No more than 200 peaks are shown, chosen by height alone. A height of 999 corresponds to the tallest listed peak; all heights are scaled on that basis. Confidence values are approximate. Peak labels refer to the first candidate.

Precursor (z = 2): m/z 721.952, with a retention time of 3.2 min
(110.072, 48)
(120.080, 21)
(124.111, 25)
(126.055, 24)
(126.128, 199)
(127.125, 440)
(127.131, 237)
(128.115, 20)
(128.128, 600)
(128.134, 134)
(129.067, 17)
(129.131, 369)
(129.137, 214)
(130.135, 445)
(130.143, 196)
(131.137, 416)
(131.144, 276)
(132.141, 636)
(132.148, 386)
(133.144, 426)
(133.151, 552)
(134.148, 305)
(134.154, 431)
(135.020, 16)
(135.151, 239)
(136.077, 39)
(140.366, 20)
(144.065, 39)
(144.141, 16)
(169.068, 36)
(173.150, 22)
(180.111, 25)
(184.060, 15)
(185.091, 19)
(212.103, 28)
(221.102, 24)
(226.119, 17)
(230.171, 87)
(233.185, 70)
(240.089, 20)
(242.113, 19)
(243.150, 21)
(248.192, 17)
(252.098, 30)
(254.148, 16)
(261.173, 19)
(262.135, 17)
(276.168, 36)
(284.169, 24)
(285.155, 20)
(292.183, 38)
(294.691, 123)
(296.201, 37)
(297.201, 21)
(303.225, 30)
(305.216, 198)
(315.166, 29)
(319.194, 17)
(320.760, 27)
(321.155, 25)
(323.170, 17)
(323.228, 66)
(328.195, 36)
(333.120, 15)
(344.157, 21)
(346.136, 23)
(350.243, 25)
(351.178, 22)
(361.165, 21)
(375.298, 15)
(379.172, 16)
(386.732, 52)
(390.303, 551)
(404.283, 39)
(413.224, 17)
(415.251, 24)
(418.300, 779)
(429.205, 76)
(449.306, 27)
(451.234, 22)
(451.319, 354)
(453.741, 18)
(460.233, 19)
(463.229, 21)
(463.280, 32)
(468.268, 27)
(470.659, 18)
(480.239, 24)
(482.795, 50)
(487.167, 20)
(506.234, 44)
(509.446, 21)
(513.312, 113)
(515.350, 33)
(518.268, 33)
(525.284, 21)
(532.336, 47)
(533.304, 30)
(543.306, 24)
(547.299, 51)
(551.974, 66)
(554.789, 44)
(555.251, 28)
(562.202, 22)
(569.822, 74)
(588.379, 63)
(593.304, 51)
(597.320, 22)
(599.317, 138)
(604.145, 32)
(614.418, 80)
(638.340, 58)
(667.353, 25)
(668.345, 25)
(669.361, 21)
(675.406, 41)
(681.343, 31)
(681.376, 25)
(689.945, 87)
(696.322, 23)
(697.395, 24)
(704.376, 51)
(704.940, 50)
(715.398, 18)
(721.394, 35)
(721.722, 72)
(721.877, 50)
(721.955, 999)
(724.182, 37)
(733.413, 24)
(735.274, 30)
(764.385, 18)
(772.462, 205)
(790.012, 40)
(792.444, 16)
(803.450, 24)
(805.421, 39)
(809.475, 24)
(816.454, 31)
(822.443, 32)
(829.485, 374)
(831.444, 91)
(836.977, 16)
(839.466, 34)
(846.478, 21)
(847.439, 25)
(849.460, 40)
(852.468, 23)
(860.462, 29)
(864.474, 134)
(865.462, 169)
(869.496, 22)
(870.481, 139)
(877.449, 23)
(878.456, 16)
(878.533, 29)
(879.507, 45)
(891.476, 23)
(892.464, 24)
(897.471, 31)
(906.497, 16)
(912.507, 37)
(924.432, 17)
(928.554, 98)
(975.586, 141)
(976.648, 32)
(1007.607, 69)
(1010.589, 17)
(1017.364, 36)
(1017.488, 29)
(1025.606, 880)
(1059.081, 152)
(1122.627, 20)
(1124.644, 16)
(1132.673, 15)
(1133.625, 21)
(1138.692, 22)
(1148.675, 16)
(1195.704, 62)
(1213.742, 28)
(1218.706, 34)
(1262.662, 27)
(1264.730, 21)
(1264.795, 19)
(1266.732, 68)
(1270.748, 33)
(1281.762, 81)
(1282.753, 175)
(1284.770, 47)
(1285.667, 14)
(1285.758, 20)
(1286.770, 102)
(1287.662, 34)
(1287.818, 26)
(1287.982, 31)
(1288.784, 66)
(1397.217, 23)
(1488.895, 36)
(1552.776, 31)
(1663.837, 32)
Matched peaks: 451.32: y1, 588.38: y2, 675.41: y3, 772.46: y4, 386.73: y4^2, 829.49: y5, 415.25: y5^2, 928.55: y6, 1025.61: y7, 513.31: y7^2, 418.30: b1, 515.35: b2, 614.42: b3, 1007.61: y7-H2O, 390.30: a1, 721.96: p^2, 185.09: int(PS), 242.11: int(GPS), 254.15: int(PVG), 379.17: int(GPSH), 110.07: Imm-H, 305.22: intact tag, 126.13: tag reporter, 127.13: tag reporter, 127.13: tag reporter, 128.13: tag reporter, 128.13: tag reporter, 129.13: tag reporter, 129.14: tag reporter, 130.14: tag reporter, 130.14: tag reporter, 131.14: tag reporter, 131.14: tag reporter, 132.14: tag reporter, 132.15: tag reporter, 133.14: tag reporter, 133.15: tag reporter, 134.15: tag reporter, 134.15: tag reporter, 135.15: tag reporter
Ranked matches: {"[TMTpro]-LPVGPSHK[TMTpro]": 0.99}
Explained intensity: 66%
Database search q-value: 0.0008
Protein: NADH dehydrogenase [ubiquinone] 1 alpha subcomplex subunit 7 (NDUFA7, O95182)
Taxon: Homo sapiens
Observed mass: 1441.889 Da

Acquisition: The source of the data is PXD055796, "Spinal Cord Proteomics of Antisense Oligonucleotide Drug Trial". Organism of origin: Homo sapiens. Experimental condition: run type: fraction series; material: spinal cord tissue; extract: high-pH reversed-phase peptide fraction; fraction: 24. Digested with trypsin. The peptide ions were fragmented by HCD; the mass spectrometer was Orbitrap Astral.